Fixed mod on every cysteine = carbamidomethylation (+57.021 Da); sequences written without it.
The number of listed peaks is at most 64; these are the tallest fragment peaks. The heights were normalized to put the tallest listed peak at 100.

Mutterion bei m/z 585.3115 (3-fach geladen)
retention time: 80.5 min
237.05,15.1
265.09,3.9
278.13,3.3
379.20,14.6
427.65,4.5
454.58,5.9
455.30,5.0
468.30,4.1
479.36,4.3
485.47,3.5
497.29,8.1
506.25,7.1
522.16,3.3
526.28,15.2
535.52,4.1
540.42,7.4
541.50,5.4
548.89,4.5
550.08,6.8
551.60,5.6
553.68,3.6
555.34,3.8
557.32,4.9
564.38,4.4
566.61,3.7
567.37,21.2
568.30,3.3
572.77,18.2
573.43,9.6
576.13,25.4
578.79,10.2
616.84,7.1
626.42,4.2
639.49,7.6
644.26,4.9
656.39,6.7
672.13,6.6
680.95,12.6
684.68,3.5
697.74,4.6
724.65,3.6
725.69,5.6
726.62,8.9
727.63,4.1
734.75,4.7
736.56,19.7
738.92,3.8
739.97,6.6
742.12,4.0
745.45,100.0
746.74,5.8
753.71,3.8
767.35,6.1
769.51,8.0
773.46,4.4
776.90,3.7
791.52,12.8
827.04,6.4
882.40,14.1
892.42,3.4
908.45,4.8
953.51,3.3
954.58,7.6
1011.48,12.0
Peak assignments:
  555.34 y5
  656.39 y6 +T
  769.51 y7 +L
  882.40 y8 +I
  567.37 y10²⁺ +NH
  616.84 y11²⁺ +V
  680.95 y12²⁺ +Q
  745.45 y13²⁺ +E
  497.29 y13³⁺
  827.04 y14²⁺ +Y
  265.09 b2 +TY
  522.16 b4 +EQ
  736.56 y13-H2O²⁺
  791.52 b14-H2O²⁺
  237.05 a2
Peptide candidates:
1. TYEQVNHILTLDTAK(+8.01), probability 99%
Chemical formula: C71[13C]6H124N18[15N]2O26; Monoisotopic mass: 1752.9138 Da; Error: -0.6 ppm; Explained intensity: 44%; Bonds covered: 9 of 14; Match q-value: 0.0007

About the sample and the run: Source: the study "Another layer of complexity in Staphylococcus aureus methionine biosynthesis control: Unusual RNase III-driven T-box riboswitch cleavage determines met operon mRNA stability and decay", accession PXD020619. The sample was obtained from Staphylococcus aureus subsp. aureus str. Newman. Proteolysis: trypsin. Fragmentation mode: CID. Low-resolution MS/MS; allow 0.5 m/z on fragment masses.